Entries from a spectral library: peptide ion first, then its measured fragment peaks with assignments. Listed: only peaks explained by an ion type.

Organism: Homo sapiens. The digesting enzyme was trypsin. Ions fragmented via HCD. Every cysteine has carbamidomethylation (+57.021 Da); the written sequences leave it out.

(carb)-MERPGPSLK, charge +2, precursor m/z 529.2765
```
129.10 (1000) <y1-H2O>
130.09 (470) <y1-NH3>
147.06 (85) <a1>
147.11 (667) <y1>
175.05 (120) <b1>
242.15 (179) <y5-H2O(2+)>
260.20 (159) <y2>
339.17 (70) <internal-PGPS>
377.73 (81) <y7(2+)>
460.20 (288) <b3>
520.76 (108) <precursor-NH3(2+)>
598.35 (244) <y6>
614.27 (401) <b5>
754.45 (65) <y7>
770.36 (280) <a7>
780.34 (259) <b7-H2O>
781.33 (116) <b7-NH3>
798.35 (814) <b7>
883.44 (559) <a8>
883.50 (94) <y8>
911.44 (273) <b8>
```
Match confidence: 99%

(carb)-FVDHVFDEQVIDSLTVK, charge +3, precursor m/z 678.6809
```
120.08 (202) <Imm-F>
129.10 (95) <y1-H2O>
147.11 (173) <y1>
163.09 (321) <a1>
191.08 (131) <b1>
201.12 (81) <internal-SL>
217.08 (52) <internal-DE-CO>
229.12 (95) <internal-ID>
245.08 (111) <internal-DE>
246.18 (157) <y2>
253.09 (79) <internal-DH>
298.14 (131) <internal-IDS-H2O>
316.15 (134) <internal-IDS>
347.23 (269) <y3>
352.16 (233) <internal-VDH>
417.20 (107) <internal-DSLT>
451.23 (73) <internal-VDHV>
460.31 (55) <y4>
499.23 (184) <internal-DHVF>
514.24 (138) <a4>
542.23 (392) <b4>
547.34 (307) <y5>
613.31 (64) <a5>
641.30 (457) <b5>
644.36 (80) <y6-H2O>
662.37 (679) <y6>
757.44 (73) <y7-H2O>
775.45 (1000) <y7>
788.37 (168) <b6>
874.52 (318) <y8>
903.40 (349) <b7>
985.55 (52) <y9-NH3>
1032.44 (302) <b8>
1160.50 (279) <b9>
1259.57 (85) <b10>
```
Match confidence: 99%

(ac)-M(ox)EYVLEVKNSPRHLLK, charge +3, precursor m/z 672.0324
```
129.10 (224) <y1-H2O>
130.09 (109) <y1-NH3>
136.08 (149) <Imm-Y>
147.11 (140) <y1>
162.06 (111) <a1>
185.16 (111) <internal-VL-CO>
190.05 (1000) <b1>
213.16 (146) <internal-VL>
243.13 (98) <internal-LE>
255.10 (178) <b2-CH4SO>
260.20 (85) <y2>
265.12 (160) <internal-EY-CO>
293.11 (105) <internal-EY>
319.10 (349) <b2>
342.20 (239) <internal-VLE>
392.18 (79) <internal-EYV>
418.16 (101) <b3-CH4SO>
441.27 (114) <internal-VLEV>
454.16 (92) <a3>
482.16 (221) <b3>
517.23 (65) <b4-CH4SO>
546.84 (78) <y9(2+)>
547.34 (81) <y9(2+)+i>
581.23 (75) <b4>
596.37 (160) <y10(2+)>
650.70 (176) <precursor-CH4SO(3+)>
651.03 (242) <precursor-CH4SO(3+)+i>
651.88 (65) <y11-H2O(2+)>
660.89 (213) <y11(2+)>
717.43 (530) <y12(2+)>
763.50 (109) <y6>
766.97 (450) <y13(2+)>
839.98 (66) <y14-NH3(2+)>
848.50 (282) <y14(2+)>
849.00 (388) <y14(2+)+i>
850.53 (109) <y7>
904.01 (121) <y15-H2O(2+)>
904.51 (164) <y15-NH3(2+)>
913.02 (439) <y15(2+)>
913.52 (680) <y15(2+)+i>
964.57 (259) <y8>
1092.66 (129) <y9>
1191.74 (83) <y10>
```
Match confidence: 99%

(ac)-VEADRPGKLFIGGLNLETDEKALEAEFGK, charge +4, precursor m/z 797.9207
```
120.08 (662) <Imm-F>
129.10 (950) <y1-H2O>
130.09 (189) <y1-NH3>
142.09 (479) <b1>
147.11 (461) <y1>
200.14 (219) <internal-KA>
204.13 (578) <y2>
228.13 (556) <internal-LN>
233.16 (717) <internal-LF-CO>
243.13 (182) <a2>
261.16 (180) <internal-LF>
271.13 (458) <b2>
351.20 (1000) <y3>
480.24 (260) <y4>
495.77 (487) <b9-H2O(2+)>
504.78 (371) <b9(2+)>
551.28 (391) <y5>
613.29 (473) <b5>
680.32 (420) <y6>
767.36 (202) <b7>
790.39 (179) <y14(2+)>
793.41 (407) <y7>
805.43 (233) <b15(2+)>
864.44 (834) <y8>
895.46 (589) <b8>
932.47 (257) <y17(2+)>
960.98 (381) <y18(2+)>
961.48 (680) <y18(2+)+i>
992.55 (185) <y9>
1008.54 (291) <b9>
1017.52 (218) <y19(2+)>
1121.58 (170) <y10>
1122.58 (179) <y10+i>
1337.66 (341) <y12>
1466.70 (241) <y13>
1467.70 (303) <y13+i>
```
Match confidence: 99%